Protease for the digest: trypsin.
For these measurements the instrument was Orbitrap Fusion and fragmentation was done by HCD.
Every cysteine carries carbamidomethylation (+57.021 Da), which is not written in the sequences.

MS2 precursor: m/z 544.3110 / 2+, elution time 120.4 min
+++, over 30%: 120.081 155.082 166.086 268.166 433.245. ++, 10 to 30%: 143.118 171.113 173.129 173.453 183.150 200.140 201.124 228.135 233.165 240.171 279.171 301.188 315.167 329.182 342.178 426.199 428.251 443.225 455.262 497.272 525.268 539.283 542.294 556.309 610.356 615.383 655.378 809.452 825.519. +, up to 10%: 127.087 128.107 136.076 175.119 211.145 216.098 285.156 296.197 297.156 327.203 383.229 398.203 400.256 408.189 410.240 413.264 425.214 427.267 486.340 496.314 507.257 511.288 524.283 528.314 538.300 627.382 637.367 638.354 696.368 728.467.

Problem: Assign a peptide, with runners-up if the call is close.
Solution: VTGGINIPGLF
Assignment confidence: 99%
Close rivals: nothing close

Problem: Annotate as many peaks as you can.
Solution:
F immonium	120.081
y1	166.086
internal-PG	155.082
internal-IPG	268.166
y4	433.245
internal-IN	228.135
b6	542.294
b7	655.378
y2	279.171
b2	201.124
b6-NH3	525.268
a2	173.129
internal-IN-CO	200.140
internal-GI-CO	143.118
internal-IP-CO	183.150
internal-TGGI	329.182
internal-GGIN	342.178
b5	428.251
b9	809.452
b4	315.167
internal-GI	171.113
b5-H2O	410.240
a5	400.256
internal-TGG	216.098
internal-GIN	285.156
b7-H2O	637.367
b7-NH3	638.354
b6-H2O	524.283
a7	627.382
internal-PG-CO	127.087
internal-IP	211.145
b4-H2O	297.156

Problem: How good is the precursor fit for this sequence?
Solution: Theoretical m/z 544.3109; mass error +0.1 ppm.

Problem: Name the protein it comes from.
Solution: Nucleoid-associated protein HMPREF0397_1747 (HMPREF0397_1747, D5REW2), residues 106 to 116.

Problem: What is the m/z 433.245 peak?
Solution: m/z 433.245, ion y4, the last 4 residues (PGLF), charge 1+.